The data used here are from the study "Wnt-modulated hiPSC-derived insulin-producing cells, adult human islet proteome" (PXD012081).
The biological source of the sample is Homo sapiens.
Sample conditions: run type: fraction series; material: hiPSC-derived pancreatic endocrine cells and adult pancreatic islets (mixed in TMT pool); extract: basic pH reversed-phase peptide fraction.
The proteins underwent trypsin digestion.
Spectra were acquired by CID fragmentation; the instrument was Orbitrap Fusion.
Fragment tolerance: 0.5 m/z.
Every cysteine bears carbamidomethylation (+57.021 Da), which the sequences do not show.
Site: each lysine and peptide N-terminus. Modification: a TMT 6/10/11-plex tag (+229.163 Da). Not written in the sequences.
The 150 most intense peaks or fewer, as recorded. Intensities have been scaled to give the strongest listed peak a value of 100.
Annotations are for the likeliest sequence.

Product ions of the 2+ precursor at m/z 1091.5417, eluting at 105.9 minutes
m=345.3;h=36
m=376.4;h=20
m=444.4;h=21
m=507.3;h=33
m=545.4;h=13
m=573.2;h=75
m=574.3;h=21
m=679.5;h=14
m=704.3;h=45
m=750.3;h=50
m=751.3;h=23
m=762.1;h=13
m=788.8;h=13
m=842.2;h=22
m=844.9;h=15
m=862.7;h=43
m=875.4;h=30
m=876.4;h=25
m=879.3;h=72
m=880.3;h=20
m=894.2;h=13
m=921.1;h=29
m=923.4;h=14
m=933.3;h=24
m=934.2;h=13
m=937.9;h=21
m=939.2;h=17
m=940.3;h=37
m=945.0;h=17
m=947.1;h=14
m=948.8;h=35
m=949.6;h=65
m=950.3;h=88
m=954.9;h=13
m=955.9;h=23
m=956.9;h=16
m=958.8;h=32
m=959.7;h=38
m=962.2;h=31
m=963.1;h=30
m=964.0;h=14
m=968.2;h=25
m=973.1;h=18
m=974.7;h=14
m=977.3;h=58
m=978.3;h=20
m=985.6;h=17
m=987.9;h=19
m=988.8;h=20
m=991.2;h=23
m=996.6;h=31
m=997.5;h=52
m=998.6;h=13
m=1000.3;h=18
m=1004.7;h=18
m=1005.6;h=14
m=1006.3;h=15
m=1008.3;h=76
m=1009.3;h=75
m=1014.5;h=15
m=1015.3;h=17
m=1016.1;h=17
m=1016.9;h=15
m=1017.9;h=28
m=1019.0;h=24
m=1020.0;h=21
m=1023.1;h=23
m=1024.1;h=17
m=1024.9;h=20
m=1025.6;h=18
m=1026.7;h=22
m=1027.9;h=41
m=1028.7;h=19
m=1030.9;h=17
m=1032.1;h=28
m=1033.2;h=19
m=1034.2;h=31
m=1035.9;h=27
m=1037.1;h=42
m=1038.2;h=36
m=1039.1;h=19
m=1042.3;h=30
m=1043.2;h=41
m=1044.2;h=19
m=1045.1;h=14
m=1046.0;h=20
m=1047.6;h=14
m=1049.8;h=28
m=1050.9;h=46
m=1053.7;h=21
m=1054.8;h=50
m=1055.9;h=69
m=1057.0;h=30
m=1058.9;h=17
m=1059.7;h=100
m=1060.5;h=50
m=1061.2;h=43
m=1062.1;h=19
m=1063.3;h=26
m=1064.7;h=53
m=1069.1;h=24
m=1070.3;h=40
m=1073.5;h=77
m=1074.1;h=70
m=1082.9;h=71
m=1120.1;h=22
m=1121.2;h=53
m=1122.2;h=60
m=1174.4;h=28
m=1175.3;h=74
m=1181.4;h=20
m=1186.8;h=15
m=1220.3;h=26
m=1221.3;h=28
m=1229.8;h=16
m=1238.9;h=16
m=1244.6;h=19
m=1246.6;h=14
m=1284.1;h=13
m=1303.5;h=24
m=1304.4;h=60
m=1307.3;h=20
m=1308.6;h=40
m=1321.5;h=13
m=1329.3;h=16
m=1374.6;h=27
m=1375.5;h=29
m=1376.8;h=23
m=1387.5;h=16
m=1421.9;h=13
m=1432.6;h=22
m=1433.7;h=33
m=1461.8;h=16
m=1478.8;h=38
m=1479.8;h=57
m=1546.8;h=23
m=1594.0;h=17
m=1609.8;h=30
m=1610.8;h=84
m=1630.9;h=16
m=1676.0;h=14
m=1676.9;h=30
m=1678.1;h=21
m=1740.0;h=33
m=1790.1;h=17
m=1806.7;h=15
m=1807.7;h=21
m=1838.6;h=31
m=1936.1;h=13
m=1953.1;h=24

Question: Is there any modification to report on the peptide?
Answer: Nope.

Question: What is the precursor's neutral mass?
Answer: 2181.069 Da, calculated as (m/z − 1.00728) × 2.

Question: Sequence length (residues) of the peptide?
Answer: A total of 15 residues.

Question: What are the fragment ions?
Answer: 507.3 y2+, 573.2 b3+, 574.3 b3+ isotope, 704.3 b4+, 750.3 y4+, 751.3 y4+ isotope, 875.4 b6+, 879.3 y5+, 880.3 y5+ isotope, 962.2 b7+, 1008.3 y6+, 1174.4 b9+, 1303.5 b10+, 1432.6 b11+, 1478.8 y11+, 1609.8 y12+, 1806.7 b14+

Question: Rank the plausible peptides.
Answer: DVEMGNSVIEENEMK
How sure: almost certain

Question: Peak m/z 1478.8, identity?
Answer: The peak at m/z 1478.8 belongs to y11+, i.e. the last 11 residues (GNSVIEENEMK), charge 1+.

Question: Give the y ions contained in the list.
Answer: y2, y4, y5, y6, y11 and y12.